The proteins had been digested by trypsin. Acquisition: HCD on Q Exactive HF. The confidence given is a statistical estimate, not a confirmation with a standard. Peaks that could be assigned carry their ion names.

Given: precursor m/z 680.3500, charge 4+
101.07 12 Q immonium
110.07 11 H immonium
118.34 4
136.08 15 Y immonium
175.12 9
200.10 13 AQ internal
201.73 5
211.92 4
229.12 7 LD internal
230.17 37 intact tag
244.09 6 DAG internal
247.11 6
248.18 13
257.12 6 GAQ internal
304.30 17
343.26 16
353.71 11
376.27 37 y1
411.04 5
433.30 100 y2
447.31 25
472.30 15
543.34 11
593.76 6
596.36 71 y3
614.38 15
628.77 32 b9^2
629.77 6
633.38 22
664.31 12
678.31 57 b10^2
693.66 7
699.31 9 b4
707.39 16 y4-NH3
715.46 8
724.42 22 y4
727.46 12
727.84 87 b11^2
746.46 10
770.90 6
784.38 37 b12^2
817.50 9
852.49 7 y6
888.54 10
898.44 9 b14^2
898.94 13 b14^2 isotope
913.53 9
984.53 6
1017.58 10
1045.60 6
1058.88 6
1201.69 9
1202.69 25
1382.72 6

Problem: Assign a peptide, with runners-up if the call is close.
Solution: [TMT6plex]-DGC[Carbamidomethyl]HHYEGAVVILDAGAQYGK[TMT6plex] [very strong]
Probable co-eluting peptide: [TMT6plex]-LEAALGEAK[TMT6plex], 2+, precursor 680.42. Ions: b3 543.34 | y4 633.38 | b5 727.46 | y5 746.46 | y6 817.50 | y7 888.54 | b7 913.53 | y8 1017.58